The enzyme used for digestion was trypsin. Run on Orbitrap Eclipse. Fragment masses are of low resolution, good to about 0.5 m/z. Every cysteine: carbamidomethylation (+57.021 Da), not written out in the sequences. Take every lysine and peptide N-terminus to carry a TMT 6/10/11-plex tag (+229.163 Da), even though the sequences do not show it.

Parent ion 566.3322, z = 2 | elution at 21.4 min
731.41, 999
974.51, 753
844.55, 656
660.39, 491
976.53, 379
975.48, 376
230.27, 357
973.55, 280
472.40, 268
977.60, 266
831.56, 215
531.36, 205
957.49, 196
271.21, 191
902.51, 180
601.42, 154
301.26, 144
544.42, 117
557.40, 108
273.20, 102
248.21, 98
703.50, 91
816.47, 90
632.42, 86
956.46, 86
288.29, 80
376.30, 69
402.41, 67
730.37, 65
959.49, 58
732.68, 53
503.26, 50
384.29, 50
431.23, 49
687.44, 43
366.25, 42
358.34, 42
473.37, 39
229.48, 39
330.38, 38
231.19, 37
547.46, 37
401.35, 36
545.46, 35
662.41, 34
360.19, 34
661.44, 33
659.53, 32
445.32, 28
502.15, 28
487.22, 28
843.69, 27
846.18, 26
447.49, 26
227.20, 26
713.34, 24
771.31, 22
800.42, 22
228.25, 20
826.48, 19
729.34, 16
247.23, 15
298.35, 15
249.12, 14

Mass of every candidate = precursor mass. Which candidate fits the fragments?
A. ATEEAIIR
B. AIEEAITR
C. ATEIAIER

Answer: A, ATEEAIIR.

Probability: 99%
Fragment assignments:
271.21 y2-NH3
273.20 a1
288.29 y2
301.26 b1
401.35 y3
402.41 b2
472.40 y4
473.37 y4 iso1
503.26 a3
531.36 b3
557.40 p-H2O²⁺
601.42 y5
632.42 a4
660.39 b4
661.44 b4 iso1
730.37 y6
731.41 b5
816.47 a6
826.48 b6-H2O
831.56 y7
844.55 b6
957.49 b7